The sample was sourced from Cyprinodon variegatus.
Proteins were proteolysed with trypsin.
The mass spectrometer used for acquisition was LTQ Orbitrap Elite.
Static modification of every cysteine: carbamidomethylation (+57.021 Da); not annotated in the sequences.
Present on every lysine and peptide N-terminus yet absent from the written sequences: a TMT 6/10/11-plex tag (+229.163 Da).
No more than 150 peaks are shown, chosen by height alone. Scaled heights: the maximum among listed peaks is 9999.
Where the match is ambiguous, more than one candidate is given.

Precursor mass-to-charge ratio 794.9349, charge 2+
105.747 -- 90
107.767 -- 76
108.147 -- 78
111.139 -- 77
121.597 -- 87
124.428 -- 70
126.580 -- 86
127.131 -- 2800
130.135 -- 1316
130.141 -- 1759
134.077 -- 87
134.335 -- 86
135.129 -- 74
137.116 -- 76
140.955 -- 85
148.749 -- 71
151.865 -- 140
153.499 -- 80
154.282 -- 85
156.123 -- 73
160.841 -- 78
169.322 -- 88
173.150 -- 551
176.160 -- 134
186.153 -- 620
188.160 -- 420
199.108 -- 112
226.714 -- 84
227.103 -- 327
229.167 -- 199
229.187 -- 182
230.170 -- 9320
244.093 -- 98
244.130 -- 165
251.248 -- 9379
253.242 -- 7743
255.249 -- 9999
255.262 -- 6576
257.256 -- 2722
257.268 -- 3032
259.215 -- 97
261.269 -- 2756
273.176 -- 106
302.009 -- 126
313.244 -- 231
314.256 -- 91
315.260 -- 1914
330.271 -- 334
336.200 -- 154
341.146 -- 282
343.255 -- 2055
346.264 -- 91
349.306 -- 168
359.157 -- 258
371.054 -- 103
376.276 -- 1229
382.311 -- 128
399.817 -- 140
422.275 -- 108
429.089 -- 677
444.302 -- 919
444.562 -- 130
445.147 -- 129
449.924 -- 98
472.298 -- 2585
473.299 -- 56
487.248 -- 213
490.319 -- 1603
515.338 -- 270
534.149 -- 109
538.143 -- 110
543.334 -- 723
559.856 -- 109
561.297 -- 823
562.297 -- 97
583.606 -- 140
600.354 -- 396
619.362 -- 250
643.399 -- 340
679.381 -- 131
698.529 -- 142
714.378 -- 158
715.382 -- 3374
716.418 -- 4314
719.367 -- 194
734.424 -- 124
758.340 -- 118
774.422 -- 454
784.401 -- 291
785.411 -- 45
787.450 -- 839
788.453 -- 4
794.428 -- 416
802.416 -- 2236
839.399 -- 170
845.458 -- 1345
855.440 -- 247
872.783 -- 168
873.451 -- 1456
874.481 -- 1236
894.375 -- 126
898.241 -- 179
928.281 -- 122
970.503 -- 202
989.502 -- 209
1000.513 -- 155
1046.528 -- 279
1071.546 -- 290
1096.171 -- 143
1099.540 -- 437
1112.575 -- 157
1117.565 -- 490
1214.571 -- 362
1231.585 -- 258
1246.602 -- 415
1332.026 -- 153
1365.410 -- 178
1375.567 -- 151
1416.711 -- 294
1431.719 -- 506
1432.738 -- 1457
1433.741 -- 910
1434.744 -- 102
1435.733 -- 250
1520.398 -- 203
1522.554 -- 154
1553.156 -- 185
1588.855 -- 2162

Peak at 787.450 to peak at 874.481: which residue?
Gap 87.031: serine (S), residue mass 87.032.

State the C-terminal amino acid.
K, that is, lysine.

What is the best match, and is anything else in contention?
LEAGDSAPENK
ID confidence: 99%

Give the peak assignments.
tag reporter = 127.131, tag reporter = 130.135, tag reporter = 130.141, cleaved tag = 230.170, internal-AGD = 244.093, a1 = 315.260, internal-PEN = 341.146, b1 = 343.255, y1 = 376.276, a2 = 444.302, b2 = 472.298, b2 M+1 = 473.299, y2 = 490.319, a3 = 515.338, b3 = 543.334, b4 = 600.354, y3 = 619.362, b5 = 715.382, y4 = 716.418, a6 = 774.422, b6-H2O = 784.401, b6-H2O M+1 = 785.411, y5 = 787.450, y5 M+1 = 788.453, b6 = 802.416, a7 = 845.458, b7-H2O = 855.440, b7 = 873.451, y6 = 874.481, b8 = 970.503, y7 = 989.502, y8 = 1046.528, a9 = 1071.546, b9 = 1099.540, y9 = 1117.565, y10 = 1246.602, parent = 1588.855

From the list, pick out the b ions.
b1, b2, b3, b4, b5, b6, b7, b8 and b9.